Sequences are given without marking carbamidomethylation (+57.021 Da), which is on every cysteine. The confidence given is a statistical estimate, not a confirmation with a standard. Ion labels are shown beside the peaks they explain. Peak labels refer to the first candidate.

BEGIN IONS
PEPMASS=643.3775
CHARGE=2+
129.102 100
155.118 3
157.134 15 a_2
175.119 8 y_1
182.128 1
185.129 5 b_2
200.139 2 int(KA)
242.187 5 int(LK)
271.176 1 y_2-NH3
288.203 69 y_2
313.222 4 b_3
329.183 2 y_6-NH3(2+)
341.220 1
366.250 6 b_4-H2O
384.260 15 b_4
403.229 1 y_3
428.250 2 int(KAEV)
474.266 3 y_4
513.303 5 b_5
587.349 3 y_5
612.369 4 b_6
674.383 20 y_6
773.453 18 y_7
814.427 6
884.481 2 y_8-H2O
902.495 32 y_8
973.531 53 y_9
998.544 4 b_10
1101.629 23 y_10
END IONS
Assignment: ALKAEVSLADIR
Assignment confidence: 99%
Mass error: +0.2 ppm
Bonds covered: 10 of 11
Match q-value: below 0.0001
Precursor neutral mass: 1284.740 Da

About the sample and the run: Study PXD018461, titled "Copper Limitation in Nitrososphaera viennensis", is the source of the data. The origin of the sample is Nitrososphaera viennensis EN76. Experimental condition: strain: EN76; material: cells; treatment: copper limitation (TETA chelator); time: 13 days; extract: TRIzol protein extract. Protein digestion was performed with trypsin. Spectra from Q Exactive Plus. Peaks come from MaxQuant's processed lists, in which most multiply charged fragments are given as 1+.